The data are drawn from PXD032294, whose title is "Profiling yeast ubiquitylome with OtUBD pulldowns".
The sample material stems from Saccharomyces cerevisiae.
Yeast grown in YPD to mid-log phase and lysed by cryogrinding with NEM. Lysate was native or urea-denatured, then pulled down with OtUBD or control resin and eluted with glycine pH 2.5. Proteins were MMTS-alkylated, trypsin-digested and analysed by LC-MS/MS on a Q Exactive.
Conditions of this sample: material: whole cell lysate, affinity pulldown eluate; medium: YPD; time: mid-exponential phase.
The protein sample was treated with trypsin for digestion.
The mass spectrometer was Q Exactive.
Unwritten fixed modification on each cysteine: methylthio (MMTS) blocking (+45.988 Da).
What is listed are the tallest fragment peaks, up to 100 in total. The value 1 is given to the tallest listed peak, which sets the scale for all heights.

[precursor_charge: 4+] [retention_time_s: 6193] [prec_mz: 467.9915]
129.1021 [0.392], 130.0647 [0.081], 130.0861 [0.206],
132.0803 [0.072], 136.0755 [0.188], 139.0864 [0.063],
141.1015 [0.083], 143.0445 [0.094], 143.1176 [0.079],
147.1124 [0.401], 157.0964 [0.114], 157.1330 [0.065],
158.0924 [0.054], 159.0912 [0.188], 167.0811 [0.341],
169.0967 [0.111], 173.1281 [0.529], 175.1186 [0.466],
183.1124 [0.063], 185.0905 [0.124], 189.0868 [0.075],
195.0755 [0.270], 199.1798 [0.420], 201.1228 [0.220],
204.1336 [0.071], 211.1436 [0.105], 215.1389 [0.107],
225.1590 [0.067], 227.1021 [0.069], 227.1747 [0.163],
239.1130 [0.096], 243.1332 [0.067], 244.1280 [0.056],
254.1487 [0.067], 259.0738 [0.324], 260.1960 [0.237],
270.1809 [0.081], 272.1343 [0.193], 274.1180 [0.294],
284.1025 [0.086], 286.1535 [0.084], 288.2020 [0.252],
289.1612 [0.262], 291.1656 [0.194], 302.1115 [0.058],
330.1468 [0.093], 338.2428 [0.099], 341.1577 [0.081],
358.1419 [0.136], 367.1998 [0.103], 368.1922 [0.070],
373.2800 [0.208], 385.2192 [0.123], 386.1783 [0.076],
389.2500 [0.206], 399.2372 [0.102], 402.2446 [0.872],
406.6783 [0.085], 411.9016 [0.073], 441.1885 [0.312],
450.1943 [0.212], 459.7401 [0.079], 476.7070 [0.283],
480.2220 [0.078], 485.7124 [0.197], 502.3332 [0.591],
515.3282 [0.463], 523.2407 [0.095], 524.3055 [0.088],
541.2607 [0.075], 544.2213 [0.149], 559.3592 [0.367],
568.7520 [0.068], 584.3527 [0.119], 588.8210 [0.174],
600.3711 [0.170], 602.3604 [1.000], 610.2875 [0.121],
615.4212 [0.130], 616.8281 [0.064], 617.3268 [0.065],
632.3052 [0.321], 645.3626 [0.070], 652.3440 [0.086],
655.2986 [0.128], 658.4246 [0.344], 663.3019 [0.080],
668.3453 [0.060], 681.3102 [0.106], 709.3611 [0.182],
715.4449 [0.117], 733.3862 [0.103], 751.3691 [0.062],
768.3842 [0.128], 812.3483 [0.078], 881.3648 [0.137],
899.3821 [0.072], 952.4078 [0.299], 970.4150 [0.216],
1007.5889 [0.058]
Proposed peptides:
#1 THFHSAMSAPSLSLLNR: near certain
Mods: none | Chemical formula: C81H129N25O24S | Theoretical neutral mass: 1867.9363 Da | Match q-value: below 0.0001 | Protein: E3 ubiquitin-protein ligase TOM1 (TOM1, Q03280) | Location: 2144-2160 | Protein's organism: Saccharomyces cerevisiae | Measured neutral mass: 1867.937 Da | Order taken from the database: T1-H2, S5-A6, P10-S11
Annotation: y1-NH3 158.0924, y1 175.1186, b2 239.1130, y2-NH3 272.1343, y2 289.1612, b6^2 341.1577, y3-NH3 385.2192, b3 386.1783, y3 402.2446, b7^2 406.6783, b8-H2O^2 441.1885, b8^2 450.1943, b9-H2O^2 476.7070, b9^2 485.7124, y4 515.3282, b4 523.2407, b11-H2O^2 568.7520, y5-H2O 584.3527, y5 602.3604, b6-H2O 663.3019, b6 681.3102, y6 715.4449, y14-H2O^2 733.3862, b7 812.3483, b8-H2O 881.3648, b8 899.3821, b9-H2O 952.4078, b9 970.4150